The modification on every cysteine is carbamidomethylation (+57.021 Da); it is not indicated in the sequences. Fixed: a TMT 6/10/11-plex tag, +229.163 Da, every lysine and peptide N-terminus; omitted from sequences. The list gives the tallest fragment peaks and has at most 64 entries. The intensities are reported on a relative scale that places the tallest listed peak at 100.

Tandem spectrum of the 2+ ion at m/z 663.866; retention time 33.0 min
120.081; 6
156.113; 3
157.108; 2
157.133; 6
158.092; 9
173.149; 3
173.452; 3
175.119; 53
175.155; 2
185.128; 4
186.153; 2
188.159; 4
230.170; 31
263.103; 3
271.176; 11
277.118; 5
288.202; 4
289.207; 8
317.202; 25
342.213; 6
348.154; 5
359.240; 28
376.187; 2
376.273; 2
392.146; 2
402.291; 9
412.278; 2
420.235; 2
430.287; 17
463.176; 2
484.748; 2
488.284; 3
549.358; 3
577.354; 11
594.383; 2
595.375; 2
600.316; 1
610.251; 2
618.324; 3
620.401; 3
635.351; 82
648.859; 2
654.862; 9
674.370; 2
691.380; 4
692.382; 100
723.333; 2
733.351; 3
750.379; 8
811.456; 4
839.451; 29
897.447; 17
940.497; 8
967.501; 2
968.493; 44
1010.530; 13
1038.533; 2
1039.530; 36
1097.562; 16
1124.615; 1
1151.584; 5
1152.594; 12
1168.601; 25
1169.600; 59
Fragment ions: 175.12 y1 +R, 288.20 y2 +I, 359.24 y3 +A, 488.28 y4 +E, 635.35 y5 +F, 750.38 y6 +D, 897.45 y7 +F, 1010.53 y8 +I, 317.20 b1 +S, 430.29 b2 +I, 577.35 b3 +F, 692.38 b4 +D, 839.45 b5 +F, 968.49 b6 +E, 1039.53 b7 +A, 157.11 y1-18, 158.09 y1-17, 271.18 y2-17, 342.21 y3-17, 618.32 y5-17, 733.35 y6-17, 412.28 b2-18, 674.37 b4-18, 289.21 a1, 402.29 a2, 549.36 a3, 811.46 a5, 940.50 a6, 654.86 precursor-18^2, 157.13 internal-AI-28, 185.13 internal-AI, 263.10 internal-FD, 277.12 internal-FE, 348.15 internal-FEA, 376.19 internal-IFD, 392.15 internal-DFE, 120.08 imm F, 230.17 intact tag
Possible sequences: {"SIFDFEAIR": "99%"}
Calculated monoisotopic mass: 1325.7182 Da; Matched intensity: 79%; Cleavages seen: 8 of 8; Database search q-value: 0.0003; Measured neutral mass: 1325.717 Da; Order taken from the database: none

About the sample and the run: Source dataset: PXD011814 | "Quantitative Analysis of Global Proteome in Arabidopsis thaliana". The sample under study is from Arabidopsis thaliana. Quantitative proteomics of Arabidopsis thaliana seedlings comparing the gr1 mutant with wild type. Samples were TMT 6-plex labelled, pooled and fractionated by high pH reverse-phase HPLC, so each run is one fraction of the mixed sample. Sample conditions: material: seedling. Digested with trypsin. Instrument and fragmentation method: Q Exactive, HCD.